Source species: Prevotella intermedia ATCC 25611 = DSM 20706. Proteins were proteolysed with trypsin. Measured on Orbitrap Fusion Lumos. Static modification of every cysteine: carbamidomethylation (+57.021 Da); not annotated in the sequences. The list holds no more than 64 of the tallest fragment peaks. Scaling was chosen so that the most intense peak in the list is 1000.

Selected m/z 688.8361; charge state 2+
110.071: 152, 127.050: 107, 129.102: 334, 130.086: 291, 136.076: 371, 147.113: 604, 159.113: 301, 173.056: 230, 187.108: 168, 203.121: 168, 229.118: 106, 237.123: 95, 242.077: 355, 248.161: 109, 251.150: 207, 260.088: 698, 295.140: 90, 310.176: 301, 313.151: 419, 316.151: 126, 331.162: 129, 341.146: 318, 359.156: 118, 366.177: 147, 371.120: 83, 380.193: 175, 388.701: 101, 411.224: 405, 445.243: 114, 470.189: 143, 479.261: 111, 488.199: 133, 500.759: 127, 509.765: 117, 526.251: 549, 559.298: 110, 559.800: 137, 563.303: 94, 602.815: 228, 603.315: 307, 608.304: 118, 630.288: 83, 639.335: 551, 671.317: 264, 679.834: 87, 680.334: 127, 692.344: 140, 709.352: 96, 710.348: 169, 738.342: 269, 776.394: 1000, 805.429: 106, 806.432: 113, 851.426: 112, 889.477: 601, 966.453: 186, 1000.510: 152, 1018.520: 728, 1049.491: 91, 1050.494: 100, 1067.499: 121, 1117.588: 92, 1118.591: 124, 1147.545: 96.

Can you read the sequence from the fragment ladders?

Precursor m/z = 688.8361, charge = 2+, neutral mass = 1375.658 Da.

y ladder as read from the C-terminus, with water plus a proton (19.018) as the base:
y1 147.113: +128.095 = K
y2 310.176: +163.063 = Y
y3 411.224: +101.048 = T
y4 526.251: +115.027 = D
y5 639.335: +113.084 = L/I
y6 776.394: +137.059 = H
y7 889.477: +113.083 = L/I
y8 1018.520: +129.043 = E
y9 1117.588: +99.068 = V
MH+ - last y ion: 259.08 = residues not identified by this step

We read the b series from the N-terminus, starting from a proton (1.007):
b2 173.056: +172.049 = a gap (could be D + G, in either order)
b3 260.088: +87.032 = S
b4 359.156: +99.068 = V
b5 488.199: +129.043 = E
b7 738.342: +250.143 = a gap (could be H + L/I, in either order)
b8 851.426: +113.084 = L/I
b9 966.453: +115.027 = D
b10 1067.499: +101.046 = T
How far from the last b ion to MH+ minus water? 291.16 = a gap (could be K + Y, in either order)

Result: {172.049}SVELHLDTYK, incomplete where a mass is shown. L stands for leucine or isoleucine, which have the same mass.

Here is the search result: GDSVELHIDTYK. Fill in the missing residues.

The gap of 172.049 is GD, calculated 172.048.
Calculated mass 1375.662 Da; observed 1375.658 Da.

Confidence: near certain, 99%
Explained peaks: 776.394: y6, 1018.520: y8, 260.088: b3, 147.113: y1, 889.477: y7, 639.335: y5, 526.251: y4, 411.224: y3, 136.076: Imm-Y, 242.077: b3-H2O, 129.102: y1-H2O, 341.146: b4-H2O, 603.315: y10++ M+1, 159.113: SV-CO internal, 310.176: y2, 130.086: y1-NH3, 738.342: b7, 173.056: b2, 602.815: y10++, 251.150: LH internal, 966.453: b9, 380.193: ELH internal, 710.348: a7, 187.108: SV internal, 1000.510: y8-H2O, 110.071: Imm-H, 366.177: HID internal, 470.189: b5-H2O, 559.800: y9++ M+1, 488.199: b5, 331.162: a4, 500.759: y8-H2O++, 680.334: prec-H2O++ M+1, 316.151: SVE internal, 1118.591: y9 M+1, 1067.499: b10, 359.156: b4, 509.765: y8++, 445.243: y7++, 851.426: b8, 479.261: VELH internal, 559.298: y9++, 229.118: VE internal, 388.701: y6++, 1050.494: b10-H2O M+1, 1117.588: y9, 1049.491: b10-H2O, 679.834: prec-H2O++